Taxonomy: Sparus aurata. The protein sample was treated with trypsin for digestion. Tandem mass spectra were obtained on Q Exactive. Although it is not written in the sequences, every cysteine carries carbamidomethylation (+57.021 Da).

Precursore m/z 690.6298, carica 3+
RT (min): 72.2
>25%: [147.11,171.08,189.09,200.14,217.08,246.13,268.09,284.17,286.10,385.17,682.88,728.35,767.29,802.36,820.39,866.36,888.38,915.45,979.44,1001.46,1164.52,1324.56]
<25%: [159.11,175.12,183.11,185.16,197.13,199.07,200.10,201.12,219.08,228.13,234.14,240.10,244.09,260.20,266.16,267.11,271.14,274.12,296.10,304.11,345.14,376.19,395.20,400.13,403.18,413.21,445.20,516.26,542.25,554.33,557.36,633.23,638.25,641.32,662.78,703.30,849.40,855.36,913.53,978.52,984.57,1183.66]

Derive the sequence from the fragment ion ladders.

Neutral mass 2068.868 Da (precursor m/z 690.6298, 3+).

The y ions, taken from the C-terminus, build up from water plus a proton (19.018):
y1 147.11: +128.09 = K
y2 284.17: +137.06 = H
y3 413.21: +129.04 = E
y4 542.25: +129.04 = E
y5 641.32: +99.07 = V
y6 728.35: +87.03 = S
y7 888.38: +160.03 = C(+57.02)
y8 1001.46: +113.08 = L/I
y9 1164.52: +163.06 = Y
y10 1324.56: +160.04 = C(+57.02)
Step from the last y ion to MH+: 745.31 = a gap, left open

b-ion ladder, read starting at the N-terminus, from a single proton (1.007):
b2 217.08: +216.07 = a gap consistent with D + T, or E + S
b3 345.14: +128.06 = Q
b5 633.23: +288.09 = a gap consistent with C(+57.02) + Q

The complement of y 1324.56 lies 113.09 from b 633.23: L/I

That gives [gap 216.07]Q[gap 288.09]LCYLCSVEEHK; these steps do not settle the rest. Mass does not tell L from I, so L stands for either.

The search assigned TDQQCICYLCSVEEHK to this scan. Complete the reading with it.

216.07 Da is TD, whose residues add up to 216.075.
288.09 Da is QC(cam), whose residues add up to 288.089.
The whole peptide comes to 2068.865 Da, against 2068.868 measured.

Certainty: 0.99
Matched peaks:
147.11 → y(1)
189.09 → a(2)
199.07 → b(2)-H2O
217.08 → b(2)
266.16 → y(2)-H2O
284.17 → y(2)
345.14 → b(3)
395.20 → y(3)-H2O
413.21 → y(3)
542.25 → y(4)
633.23 → b(5)
641.32 → y(5)
662.78 → y(10)++
728.35 → y(6)
888.38 → y(7)
1001.46 → y(8)
1164.52 → y(9)
1324.56 → y(10)